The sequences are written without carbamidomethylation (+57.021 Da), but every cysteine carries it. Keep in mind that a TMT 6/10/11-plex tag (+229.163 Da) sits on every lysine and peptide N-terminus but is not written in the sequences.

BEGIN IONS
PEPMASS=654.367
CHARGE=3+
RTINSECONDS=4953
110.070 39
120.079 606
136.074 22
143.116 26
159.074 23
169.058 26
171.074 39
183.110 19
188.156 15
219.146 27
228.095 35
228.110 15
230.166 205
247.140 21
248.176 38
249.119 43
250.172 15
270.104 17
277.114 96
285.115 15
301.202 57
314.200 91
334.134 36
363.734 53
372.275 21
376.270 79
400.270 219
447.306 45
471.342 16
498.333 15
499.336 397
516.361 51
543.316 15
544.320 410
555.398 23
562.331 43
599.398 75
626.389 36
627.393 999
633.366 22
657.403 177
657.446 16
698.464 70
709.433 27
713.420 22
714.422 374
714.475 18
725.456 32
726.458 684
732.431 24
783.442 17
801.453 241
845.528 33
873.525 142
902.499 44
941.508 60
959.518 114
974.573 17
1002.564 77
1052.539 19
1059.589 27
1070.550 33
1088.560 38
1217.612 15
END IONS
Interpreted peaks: -
Candidate: unassigned
Observed mass: 1960.079 Da

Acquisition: The biological material was derived from Mus musculus. Experimental condition: run type: fraction series; material: striatum; mixed conditions: vehicle + L-dopa and sitagliptin + L-dopa; fraction: fraction 05. Enzymatic digestion was performed using trypsin. The mass spectrometer used was Orbitrap Exploris 240, with HCD as the fragmentation method.